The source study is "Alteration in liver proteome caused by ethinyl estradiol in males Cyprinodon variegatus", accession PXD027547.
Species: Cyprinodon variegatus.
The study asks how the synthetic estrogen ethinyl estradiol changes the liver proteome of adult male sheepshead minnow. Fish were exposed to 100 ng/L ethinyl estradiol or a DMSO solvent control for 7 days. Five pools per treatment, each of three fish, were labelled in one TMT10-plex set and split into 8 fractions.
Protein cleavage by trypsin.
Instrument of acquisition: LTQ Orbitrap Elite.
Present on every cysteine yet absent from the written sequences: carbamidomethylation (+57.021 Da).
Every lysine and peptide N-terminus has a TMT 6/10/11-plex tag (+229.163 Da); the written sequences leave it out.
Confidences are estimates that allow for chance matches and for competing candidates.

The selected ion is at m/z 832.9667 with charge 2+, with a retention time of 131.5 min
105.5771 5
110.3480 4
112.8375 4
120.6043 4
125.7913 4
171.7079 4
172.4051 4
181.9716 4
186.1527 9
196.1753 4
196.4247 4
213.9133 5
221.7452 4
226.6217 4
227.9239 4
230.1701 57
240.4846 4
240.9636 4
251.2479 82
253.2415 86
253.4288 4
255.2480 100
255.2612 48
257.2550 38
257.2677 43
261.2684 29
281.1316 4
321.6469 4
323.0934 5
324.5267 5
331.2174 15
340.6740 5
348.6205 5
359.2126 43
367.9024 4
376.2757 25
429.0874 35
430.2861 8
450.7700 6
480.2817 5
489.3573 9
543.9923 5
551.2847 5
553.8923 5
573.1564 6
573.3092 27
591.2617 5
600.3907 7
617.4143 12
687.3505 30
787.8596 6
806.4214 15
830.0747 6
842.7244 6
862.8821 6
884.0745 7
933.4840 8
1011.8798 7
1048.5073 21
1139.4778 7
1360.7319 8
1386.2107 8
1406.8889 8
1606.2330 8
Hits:
- EVDNFVDQLK	very strong
Elemental formula: C69[13C]8H123N15[15N]2O23
Share of listed intensity explained: 27%
Bonds covered: 7 of 9
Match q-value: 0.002
Precursor neutral mass: 1663.919 Da
Residues the ladder does not order: V2-D3, F5-V6
Peak labels:
tag ion 230.17
a_1 331.22
b_1 359.21
y_1 376.28
a_2 430.29
y_2 489.36
b_3 573.31
y_3-NH3 600.39
y_3 617.41
b_4 687.35
b_6 933.48
b_7 1048.51